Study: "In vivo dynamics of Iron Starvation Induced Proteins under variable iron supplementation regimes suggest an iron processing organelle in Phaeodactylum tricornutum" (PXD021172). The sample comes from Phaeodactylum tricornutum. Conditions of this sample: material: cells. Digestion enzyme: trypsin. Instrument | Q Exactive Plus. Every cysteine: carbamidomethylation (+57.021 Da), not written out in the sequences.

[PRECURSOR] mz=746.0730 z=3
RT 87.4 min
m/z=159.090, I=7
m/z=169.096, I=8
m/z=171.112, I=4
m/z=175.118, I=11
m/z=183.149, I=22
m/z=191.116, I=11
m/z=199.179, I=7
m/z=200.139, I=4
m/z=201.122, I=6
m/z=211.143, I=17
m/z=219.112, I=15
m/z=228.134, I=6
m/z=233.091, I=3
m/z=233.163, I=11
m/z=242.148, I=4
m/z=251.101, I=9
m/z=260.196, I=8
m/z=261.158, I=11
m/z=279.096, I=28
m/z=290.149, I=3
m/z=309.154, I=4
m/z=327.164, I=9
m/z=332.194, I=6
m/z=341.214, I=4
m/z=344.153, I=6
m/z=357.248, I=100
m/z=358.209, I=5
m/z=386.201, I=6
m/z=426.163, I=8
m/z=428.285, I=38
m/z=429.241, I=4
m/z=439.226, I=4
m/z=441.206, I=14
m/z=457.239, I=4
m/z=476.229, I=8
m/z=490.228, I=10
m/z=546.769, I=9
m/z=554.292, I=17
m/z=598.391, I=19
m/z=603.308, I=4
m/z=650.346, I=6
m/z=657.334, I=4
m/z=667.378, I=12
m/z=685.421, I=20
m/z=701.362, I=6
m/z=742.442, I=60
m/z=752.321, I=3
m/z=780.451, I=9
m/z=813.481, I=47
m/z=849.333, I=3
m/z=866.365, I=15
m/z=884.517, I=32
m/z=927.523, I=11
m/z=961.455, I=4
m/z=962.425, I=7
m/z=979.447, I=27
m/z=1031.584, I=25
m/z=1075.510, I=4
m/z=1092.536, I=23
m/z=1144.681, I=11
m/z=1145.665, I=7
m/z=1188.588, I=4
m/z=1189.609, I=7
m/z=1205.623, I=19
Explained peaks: 260.20 y2+, 357.25 y3+, 428.29 y4+, 598.39 y6+, 685.42 y7+, 742.44 y8+, 813.48 y9+, 884.52 y10+, 1031.58 y11+, 279.10 b2+, 426.16 b3+, 752.32 b6+, 866.37 b7+, 979.45 b8+, 1092.54 b9+, 1205.62 b10+, 849.33 b7-NH3+, 962.43 b8-NH3+, 1075.51 b9-NH3+, 1188.59 b10-NH3+, 251.10 a2+, 169.10 int AP, 171.11 int GL, 183.15 int PI-CO, 191.12 int FA-CO, 200.14 int NI-CO, 211.14 int PI, 219.11 int FA, 228.13 int NI, 233.16 int LF-CO, 242.15 int GLA, 261.16 int LF, 290.15 int FAA, 309.15 int PTQ-H2O, 327.16 int PTQ, 332.19 int LFA, 344.15 int TQN, 441.21 int PTQN, 457.24 int TQNI, 554.29 int PTQNI, 667.38 int PTQNIL
Suggested sequence: YDFPTQNILLFAAGSGLAPIK [0.99]
Chemical formula: C106H162N24O29 | Calculated mass: 2235.1940 Da | Intensity explained: 82% | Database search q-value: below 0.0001 | Organism: Phaeodactylum tricornutum | Order not fixed by the main ion series: Y1-D2, P4-Q6, G16-L17, I20-K21